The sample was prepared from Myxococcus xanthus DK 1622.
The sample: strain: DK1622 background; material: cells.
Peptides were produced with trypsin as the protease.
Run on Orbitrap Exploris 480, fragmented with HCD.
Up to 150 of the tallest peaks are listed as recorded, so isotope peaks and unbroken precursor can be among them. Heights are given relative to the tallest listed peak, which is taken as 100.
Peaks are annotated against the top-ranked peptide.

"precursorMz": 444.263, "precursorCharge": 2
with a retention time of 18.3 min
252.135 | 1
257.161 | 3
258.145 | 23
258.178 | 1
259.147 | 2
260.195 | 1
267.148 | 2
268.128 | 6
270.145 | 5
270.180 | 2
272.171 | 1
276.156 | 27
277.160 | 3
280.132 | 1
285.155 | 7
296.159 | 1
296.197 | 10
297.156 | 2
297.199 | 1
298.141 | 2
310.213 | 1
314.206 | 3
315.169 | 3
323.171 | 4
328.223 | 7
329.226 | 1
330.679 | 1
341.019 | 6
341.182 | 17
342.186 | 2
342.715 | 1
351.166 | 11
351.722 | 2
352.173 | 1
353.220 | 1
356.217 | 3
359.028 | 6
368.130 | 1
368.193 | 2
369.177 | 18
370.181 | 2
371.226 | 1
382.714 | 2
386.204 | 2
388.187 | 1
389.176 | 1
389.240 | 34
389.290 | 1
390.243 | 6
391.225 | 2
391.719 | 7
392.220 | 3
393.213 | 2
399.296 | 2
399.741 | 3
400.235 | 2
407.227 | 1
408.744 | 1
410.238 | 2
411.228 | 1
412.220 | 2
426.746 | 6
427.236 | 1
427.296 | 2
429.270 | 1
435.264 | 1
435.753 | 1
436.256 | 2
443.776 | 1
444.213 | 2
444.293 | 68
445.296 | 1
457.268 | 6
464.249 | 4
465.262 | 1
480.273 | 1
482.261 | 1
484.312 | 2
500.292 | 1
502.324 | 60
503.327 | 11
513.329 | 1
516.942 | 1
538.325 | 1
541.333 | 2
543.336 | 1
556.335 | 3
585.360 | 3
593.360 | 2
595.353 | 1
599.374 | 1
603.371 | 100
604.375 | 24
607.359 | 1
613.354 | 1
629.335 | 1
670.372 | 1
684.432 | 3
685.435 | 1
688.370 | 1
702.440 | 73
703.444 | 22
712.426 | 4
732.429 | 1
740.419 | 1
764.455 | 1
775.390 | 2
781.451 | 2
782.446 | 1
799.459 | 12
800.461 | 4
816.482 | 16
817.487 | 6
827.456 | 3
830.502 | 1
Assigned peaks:
276.156	y2
389.240	y3
502.324	y4
603.371	y5
702.440	y6
351.722	y6++
816.482	y7
408.744	y7++
285.155	b3
386.204	b4
258.145	y2-H2O
371.226	y3-H2O
484.312	y4-H2O
585.360	y5-H2O
684.432	y6-H2O
342.715	y6-H2O++
799.459	y7-NH3
399.741	y7-H2O++
400.235	y7-NH3++
267.148	b3-H2O
268.128	b3-NH3
368.193	b4-H2O
369.177	b4-NH3
482.261	b5-NH3
257.161	a3
435.753	p-NH3++
296.197	int VTL-H2O
310.213	int TLL-H2O
314.206	int VTL
328.223	int TLL
356.217	int LLE
457.268	int TLLE
259.147	y2-H2O 13C
277.160	y2 13C
297.199	int VTL-H2O 13C
329.226	int TLL 13C
370.181	b4-NH3 13C
390.243	y3 13C
503.327	y4 13C
604.375	y5 13C
685.435	y6-H2O 13C
703.444	y6 13C
800.461	y7-NH3 13C
817.487	y7 13C
Interpretation: ANVTLLEK
P(correct): 99%
Elemental formula: C39H70N10O13; Organism: Myxococcus xanthus